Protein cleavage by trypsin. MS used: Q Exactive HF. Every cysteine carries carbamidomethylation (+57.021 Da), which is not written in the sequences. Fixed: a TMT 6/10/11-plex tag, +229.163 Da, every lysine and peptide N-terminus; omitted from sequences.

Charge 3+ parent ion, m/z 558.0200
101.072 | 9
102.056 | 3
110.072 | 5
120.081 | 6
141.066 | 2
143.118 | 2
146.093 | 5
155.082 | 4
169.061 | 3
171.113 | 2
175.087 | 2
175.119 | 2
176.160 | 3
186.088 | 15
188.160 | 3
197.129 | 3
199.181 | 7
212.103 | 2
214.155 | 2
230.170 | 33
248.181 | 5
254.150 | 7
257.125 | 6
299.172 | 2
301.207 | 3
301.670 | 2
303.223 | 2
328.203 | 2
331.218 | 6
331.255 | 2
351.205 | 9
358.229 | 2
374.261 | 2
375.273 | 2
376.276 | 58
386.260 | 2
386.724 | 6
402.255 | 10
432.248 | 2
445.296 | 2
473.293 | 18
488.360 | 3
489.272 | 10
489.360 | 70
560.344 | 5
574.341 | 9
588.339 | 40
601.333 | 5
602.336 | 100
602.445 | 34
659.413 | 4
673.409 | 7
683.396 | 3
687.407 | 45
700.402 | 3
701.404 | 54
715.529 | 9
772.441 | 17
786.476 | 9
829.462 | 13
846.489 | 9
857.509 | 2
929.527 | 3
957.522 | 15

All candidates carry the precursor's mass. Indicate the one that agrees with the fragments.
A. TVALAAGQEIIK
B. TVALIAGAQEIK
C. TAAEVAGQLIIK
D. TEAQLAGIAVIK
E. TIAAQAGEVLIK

Answer: C
How many b and y ions match? 4 for A, 3 for B, 12 for C, 4 for D and 4 for E.

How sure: 99%
Fragment ions: 101.072 (imm(Q)), 102.056 (imm(E)), 143.118 (int. VA-CO), 171.113 (int. VA), 186.088 (int. GQ), 230.170 (whole tag), 257.125 (int. AGQ), 299.172 (int. GQL), 303.223 (a1), 331.218 (b1), 374.261 (a2), 376.276 (y1), 402.255 (b2), 445.296 (a3), 473.293 (b3), 489.360 (y2), 574.341 (a4), 602.336 (b4), 602.445 (y3), 673.409 (a5), 683.396 (b5-H2O), 701.404 (b5), 715.529 (y4), 772.441 (b6), 829.462 (b7), 929.527 (a8), 957.522 (b8)